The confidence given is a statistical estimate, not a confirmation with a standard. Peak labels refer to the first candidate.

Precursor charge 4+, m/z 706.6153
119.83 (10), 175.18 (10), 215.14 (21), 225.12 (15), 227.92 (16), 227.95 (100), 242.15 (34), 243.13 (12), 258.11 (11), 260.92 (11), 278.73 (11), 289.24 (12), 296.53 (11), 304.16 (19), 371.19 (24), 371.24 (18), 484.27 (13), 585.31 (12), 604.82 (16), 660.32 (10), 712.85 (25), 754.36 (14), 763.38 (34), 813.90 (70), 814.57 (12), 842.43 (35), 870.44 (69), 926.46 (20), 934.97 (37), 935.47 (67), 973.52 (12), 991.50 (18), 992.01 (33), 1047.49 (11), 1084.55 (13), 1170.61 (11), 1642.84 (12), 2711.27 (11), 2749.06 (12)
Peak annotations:
* 215.14 = internal-IT
* 225.12 = b2-NH3
* 242.15 = b2
* 304.16 = y2
* 371.19 = b3
* 484.27 = b4
* 604.82 = y9++
* 660.32 = y10-H2O++
* 712.85 = y11++
* 754.36 = y12-H2O++
* 763.38 = y12++
* 813.90 = y13++
* 842.43 = b7
* 870.44 = y14++
* 926.46 = y15-NH3++
* 934.97 = y15++
* 935.47 = y15++ M+1
* 991.50 = y16++
* 1084.55 = b9
Possible sequences:
1. IQEITEQLEITTSEYEKEKLNER: confident
Calculated mass: 2822.4185 Da
Explained intensity: 61%
Backbone bonds with an ion: 11 of 22
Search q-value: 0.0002
Organism: Heterocephalus glaber
Observed mass: 2822.432 Da
Order not shown by the fragments: I1-Q2, T5-Q7, S13-E14, Y15-N21, E22-R23

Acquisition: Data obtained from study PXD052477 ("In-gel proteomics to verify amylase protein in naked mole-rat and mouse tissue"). The study covers Mus musculus and Heterocephalus glaber. Sample conditions: extract: in-gel tryptic digest. Digestion of the proteins employed trypsin. Which instrument and fragmentation? Orbitrap Exploris 480 and HCD.